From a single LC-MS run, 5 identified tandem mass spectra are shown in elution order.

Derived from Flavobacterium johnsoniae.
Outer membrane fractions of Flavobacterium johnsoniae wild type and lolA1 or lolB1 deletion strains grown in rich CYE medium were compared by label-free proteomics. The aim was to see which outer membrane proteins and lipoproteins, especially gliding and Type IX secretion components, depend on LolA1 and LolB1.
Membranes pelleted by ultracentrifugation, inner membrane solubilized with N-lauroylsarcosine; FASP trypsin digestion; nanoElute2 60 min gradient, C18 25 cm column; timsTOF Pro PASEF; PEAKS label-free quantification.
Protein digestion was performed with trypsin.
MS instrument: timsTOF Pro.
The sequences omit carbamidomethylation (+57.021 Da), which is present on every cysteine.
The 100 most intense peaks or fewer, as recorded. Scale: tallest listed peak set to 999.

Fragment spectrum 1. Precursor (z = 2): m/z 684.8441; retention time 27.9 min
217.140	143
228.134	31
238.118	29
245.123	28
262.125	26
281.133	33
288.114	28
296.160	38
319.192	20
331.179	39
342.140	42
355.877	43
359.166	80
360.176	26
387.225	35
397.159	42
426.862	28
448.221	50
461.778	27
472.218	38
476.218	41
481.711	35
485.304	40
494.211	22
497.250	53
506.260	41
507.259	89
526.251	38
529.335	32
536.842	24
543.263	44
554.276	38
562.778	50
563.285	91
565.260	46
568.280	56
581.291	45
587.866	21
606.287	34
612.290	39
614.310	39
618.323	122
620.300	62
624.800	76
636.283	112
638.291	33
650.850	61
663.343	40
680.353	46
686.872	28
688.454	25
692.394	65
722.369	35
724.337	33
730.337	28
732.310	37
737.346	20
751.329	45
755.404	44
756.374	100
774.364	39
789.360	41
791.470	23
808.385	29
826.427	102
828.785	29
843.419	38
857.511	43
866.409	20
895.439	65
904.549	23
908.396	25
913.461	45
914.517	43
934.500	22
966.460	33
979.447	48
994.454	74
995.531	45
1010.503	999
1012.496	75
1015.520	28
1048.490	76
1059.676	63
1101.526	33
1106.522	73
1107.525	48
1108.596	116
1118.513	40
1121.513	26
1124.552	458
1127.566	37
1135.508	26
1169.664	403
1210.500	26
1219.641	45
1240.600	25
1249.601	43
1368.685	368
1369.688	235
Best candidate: MINPSAHGWIDK
Assignment confidence: confident, 99%
Lower-ranked matches: none in contention
Molecular formula: C61H93N17O17S | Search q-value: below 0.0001
Assigned peaks: 1010.503 is y9+; 1124.552 is y10+; 1368.685 is parent+; 1369.688 is parent+ M+1; 217.140 is a2+; 618.323 is y5+; 826.427 is y7+; 994.454 is b9+; 1106.522 is y10-H2O+; 895.439 is y8-H2O+; 497.250 is y9-NH3++; 562.778 is y10++; 448.221 is y8-H2O++; 1107.525 is y10-H2O+ M+1; 1219.641 is y11-H2O+; 913.461 is y8+; 543.263 is b5+; 614.310 is b6+; 331.179 is a3+; 472.218 is internal GWID; 554.276 is b10++; 966.460 is a9+; 808.385 is b8+

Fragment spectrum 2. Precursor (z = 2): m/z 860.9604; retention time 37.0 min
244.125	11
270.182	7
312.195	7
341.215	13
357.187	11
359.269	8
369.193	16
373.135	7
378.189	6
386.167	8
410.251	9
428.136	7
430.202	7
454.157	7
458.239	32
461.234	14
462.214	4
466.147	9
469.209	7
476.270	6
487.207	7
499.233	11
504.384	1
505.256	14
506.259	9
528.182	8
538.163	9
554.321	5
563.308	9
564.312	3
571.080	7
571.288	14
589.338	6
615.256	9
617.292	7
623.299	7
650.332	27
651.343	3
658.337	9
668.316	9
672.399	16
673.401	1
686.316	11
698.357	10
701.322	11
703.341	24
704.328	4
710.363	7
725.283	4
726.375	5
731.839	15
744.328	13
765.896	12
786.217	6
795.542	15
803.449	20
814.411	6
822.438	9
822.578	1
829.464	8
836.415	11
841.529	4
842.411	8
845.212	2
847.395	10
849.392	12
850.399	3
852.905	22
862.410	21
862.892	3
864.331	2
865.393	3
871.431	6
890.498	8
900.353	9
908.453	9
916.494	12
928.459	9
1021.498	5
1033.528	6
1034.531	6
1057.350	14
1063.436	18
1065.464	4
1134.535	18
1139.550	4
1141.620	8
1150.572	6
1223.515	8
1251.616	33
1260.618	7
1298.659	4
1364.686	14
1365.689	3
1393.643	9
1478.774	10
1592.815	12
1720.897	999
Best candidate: DKILTTNVWSSELSK
Assignment confidence: fairly confident, 90%
Lower-ranked matches: none in contention
Molecular formula: C76H125N19O26 | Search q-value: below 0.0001
Assigned peaks: 1720.897 is parent+; 1251.616 is y11+; 650.332 is y6+; 803.449 is y14++; 672.399 is b6+; 1364.686 is y12+; 571.288 is b10-NH3++; 836.415 is y7+; 244.125 is b2+; 563.308 is y5+; 1150.572 is y10+; 476.270 is y4+; 554.321 is b5-NH3+; 1365.689 is y12+ M+1; 564.312 is y5+ M+1; 673.401 is b6+ M+1

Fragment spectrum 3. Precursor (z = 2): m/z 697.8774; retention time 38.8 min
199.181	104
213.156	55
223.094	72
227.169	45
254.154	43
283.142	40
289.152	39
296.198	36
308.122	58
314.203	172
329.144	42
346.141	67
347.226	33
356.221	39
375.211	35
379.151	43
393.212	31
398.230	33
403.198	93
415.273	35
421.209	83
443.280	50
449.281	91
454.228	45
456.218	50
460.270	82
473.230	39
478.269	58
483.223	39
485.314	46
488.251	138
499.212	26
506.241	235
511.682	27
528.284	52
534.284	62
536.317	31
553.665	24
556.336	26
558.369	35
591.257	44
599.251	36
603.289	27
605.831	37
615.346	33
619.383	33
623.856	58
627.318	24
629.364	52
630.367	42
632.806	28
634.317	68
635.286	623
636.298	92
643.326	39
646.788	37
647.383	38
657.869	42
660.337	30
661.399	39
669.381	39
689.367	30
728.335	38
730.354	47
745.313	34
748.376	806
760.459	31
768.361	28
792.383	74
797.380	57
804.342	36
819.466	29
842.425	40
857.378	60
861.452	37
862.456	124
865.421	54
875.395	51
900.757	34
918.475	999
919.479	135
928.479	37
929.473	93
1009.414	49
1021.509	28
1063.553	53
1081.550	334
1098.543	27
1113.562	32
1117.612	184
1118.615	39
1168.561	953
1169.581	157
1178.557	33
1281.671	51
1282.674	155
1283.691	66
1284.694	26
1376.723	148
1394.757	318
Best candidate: ILSYGILEETEK
Assignment confidence: confident, 99%
Lower-ranked matches: none in contention
Molecular formula: C63H103N13O22 | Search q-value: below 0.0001 | Species: Flavobacterium johnsoniae
Assigned peaks: 918.475 is y8+; 1168.561 is y10+; 748.376 is y6+; 635.286 is y5+; 1081.550 is y9+; 506.241 is y4+; 314.203 is b3+; 919.479 is y8+ M+1; 199.181 is a2+; 421.209 is internal LSYG; 534.284 is b5+; 308.122 is internal SYG; 629.364 is b6-H2O+; 1281.671 is y11+; 730.354 is y6-H2O+; 630.367 is b6-H2O+ M+1; 647.383 is b6+; 861.452 is y7+; 296.198 is b3-H2O+; 619.383 is a6+; 760.459 is b7+; 689.367 is parent-NH3++; 632.806 is y11-NH3++

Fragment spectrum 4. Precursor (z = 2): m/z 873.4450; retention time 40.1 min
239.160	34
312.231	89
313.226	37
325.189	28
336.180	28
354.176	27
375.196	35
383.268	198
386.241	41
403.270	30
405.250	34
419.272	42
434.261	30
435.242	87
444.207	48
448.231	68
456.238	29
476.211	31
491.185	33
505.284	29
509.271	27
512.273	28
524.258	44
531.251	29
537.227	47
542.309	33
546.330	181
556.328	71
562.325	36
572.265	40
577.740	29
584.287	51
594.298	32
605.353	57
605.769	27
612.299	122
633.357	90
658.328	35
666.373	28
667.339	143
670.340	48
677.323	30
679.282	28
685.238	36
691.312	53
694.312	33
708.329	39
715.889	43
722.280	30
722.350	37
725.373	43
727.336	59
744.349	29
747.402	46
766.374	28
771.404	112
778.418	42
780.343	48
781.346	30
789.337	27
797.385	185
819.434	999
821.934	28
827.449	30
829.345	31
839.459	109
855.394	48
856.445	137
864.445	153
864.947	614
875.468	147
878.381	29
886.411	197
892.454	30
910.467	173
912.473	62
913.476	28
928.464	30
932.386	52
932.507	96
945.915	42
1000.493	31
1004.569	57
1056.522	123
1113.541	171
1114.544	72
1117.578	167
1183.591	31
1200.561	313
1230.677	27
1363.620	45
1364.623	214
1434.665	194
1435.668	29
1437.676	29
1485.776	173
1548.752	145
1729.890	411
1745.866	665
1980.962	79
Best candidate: VVLAYSGGLDTSYCLK
Assignment confidence: fairly confident, 90%
Lower-ranked matches: none in contention
Molecular formula: C78H124N18O25S | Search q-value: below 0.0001
Assigned peaks: 864.947 is parent-NH3++; 1200.561 is y11+; 383.268 is b4+; 886.411 is y7+; 1434.665 is y13+; 546.330 is b5+; 1113.541 is y10+; 864.445 is parent-H2O++; 1056.522 is y9+; 633.357 is b6+; 312.231 is b3+; 1114.544 is y10+ M+1; 670.340 is y5+; 747.402 is b8+; 1363.620 is y12+; 1435.668 is y13+ M+1

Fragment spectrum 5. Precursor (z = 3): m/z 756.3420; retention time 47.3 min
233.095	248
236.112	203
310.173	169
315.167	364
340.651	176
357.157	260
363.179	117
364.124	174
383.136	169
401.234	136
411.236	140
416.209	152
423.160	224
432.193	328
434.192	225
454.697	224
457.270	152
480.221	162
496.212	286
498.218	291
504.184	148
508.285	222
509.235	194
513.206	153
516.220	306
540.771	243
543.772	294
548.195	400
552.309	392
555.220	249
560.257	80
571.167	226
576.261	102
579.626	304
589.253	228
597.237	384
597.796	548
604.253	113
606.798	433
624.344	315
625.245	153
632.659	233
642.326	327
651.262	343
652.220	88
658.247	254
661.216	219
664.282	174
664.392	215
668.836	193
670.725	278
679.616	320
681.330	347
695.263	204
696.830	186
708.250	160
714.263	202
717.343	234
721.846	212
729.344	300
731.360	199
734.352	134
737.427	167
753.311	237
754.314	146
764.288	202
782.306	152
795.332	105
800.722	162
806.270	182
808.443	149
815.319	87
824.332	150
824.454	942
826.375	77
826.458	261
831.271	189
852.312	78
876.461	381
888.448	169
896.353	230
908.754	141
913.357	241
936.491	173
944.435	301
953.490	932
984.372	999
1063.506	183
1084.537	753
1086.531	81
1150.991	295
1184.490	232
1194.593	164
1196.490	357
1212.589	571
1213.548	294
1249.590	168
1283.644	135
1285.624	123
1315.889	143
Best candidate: YAEEMSMAAAQMESLNSLYK
Assignment confidence: fairly confident, 90%
Lower-ranked matches: none in contention
Molecular formula: C96H151N23O34S3 | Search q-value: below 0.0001 | Species: Flavobacterium johnsoniae
Assigned peaks: 984.372 is b9+; 824.454 is y7+; 953.490 is y8+; 1084.537 is y9+; 1212.589 is y10+; 597.796 is y10-H2O++; 606.798 is y10++; 315.167 is internal SLN; 642.326 is y11++; 624.344 is y5+; 913.357 is b8+; 668.836 is y12-H2O++; 310.173 is y2+; 737.427 is y6+; 1194.593 is y10-H2O+; 1283.644 is y11+